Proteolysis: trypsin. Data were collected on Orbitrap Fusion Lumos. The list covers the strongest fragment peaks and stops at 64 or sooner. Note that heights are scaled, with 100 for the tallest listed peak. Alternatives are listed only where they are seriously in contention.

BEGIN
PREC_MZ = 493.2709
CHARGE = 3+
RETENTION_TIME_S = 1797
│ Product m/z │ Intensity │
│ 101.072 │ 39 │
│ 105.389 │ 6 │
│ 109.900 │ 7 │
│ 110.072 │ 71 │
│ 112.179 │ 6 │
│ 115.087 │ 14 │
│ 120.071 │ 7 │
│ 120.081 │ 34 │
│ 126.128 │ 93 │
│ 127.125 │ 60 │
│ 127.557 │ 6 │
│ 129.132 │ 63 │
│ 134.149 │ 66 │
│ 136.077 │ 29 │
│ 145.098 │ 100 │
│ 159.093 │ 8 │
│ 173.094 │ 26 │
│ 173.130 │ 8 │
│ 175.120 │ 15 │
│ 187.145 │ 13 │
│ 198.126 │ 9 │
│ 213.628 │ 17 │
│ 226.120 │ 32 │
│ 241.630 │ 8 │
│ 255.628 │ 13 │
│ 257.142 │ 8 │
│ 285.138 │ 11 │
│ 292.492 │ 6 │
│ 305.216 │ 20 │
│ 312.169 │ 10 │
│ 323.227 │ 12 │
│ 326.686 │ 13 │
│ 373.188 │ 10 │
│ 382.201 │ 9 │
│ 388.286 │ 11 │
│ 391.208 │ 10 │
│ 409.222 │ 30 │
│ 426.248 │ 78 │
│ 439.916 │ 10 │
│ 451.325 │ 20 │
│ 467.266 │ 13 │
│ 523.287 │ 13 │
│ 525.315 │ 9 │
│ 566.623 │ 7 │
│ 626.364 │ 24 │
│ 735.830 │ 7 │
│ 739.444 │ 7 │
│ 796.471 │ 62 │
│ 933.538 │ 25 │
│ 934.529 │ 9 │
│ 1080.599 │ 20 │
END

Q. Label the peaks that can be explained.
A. {"Imm-Q": 101.072, "Imm-H": 110.072, "Imm-F": 120.081, "a2": 145.098, "b2": 173.094, "y1": 175.120, "internal PQ-CO": 198.126, "y4^2": 213.628, "internal PQ": 226.120, "internal FH-CO": 257.142, "internal FH": 285.138, "y3-NH3": 312.169, "internal PQF": 373.188, "y4-NH3": 409.222, "y4": 426.248, "y9^2": 467.266, "y5": 525.315, "y6": 626.364, "y7": 739.444, "y8": 796.471, "y9": 933.538, "y10": 1080.599}

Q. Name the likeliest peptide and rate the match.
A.
1) TAPQFHGLTVPGPR [almost certain, 99%]

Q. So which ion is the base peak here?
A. What appears at m/z 145.098 is a2, namely the first 2 residues (TA), charge 1+, minus CO.

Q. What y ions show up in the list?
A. y1, y4, y5, y6, y7, y8, y9 and y10.

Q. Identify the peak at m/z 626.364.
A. For m/z 626.364, the assignment is y6: the last 6 residues (TVPGPR), charge 1+.